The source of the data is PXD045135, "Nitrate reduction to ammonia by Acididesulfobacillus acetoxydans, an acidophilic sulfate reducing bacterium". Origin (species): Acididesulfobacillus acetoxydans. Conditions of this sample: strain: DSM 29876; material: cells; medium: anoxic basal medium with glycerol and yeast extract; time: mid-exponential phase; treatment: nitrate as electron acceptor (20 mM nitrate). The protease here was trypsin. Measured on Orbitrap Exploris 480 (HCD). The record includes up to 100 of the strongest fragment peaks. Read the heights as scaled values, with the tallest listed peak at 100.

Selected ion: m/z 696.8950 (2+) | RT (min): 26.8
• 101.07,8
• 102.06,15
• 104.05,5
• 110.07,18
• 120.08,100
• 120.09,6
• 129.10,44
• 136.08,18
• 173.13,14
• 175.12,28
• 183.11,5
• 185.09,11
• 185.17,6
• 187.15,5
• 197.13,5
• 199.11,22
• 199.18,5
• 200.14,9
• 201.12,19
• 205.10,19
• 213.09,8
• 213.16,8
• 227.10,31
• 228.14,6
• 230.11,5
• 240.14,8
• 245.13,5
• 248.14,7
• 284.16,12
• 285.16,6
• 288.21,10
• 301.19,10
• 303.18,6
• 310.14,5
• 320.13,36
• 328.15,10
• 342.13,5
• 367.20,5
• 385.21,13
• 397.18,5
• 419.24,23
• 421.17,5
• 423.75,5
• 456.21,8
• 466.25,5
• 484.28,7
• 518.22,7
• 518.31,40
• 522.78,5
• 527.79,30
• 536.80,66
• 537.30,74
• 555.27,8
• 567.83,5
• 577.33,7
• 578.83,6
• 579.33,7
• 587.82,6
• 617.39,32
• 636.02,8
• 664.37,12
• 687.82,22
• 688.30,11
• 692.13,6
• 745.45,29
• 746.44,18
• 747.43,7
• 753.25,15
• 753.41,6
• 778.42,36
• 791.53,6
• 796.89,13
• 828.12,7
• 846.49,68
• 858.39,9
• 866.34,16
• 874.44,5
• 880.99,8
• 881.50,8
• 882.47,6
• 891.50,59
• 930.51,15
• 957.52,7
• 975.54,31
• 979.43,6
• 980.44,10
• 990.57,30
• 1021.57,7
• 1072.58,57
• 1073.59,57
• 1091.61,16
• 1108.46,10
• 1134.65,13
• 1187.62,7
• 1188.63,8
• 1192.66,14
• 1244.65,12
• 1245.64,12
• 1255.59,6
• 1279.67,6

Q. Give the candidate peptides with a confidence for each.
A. LSTTVINSYLGPK
ID confidence: firm

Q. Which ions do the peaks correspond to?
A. 537.30 is y10-H2O++ | 891.50 is y8 | 1073.59 is y10-H2O | 129.10 is y1-H2O | 778.42 is y7 | 990.57 is y9 | 201.12 is b2 | 136.08 is immonium Y | 1091.61 is y10 | 1192.66 is y11 | 173.13 is a2 | 385.21 is b4-H2O | 284.16 is b3-H2O | 664.37 is y6 | 301.19 is y3 | 484.28 is b5-H2O | 577.33 is y5 | 1279.67 is y12 | 587.82 is y11-H2O++ | 183.11 is b2-H2O
Another precursor seems to contribute: FGDPETQVVMLR, 2+, precursor 696.36. Ions: 175.12 is y1 | 205.10 is b2 | 288.21 is y2 | 320.13 is b3 | 518.31 is y4 | 617.39 is y5 | 846.49 is y7 | 975.54 is y8 | 1072.58 is y9 | 1187.62 is y10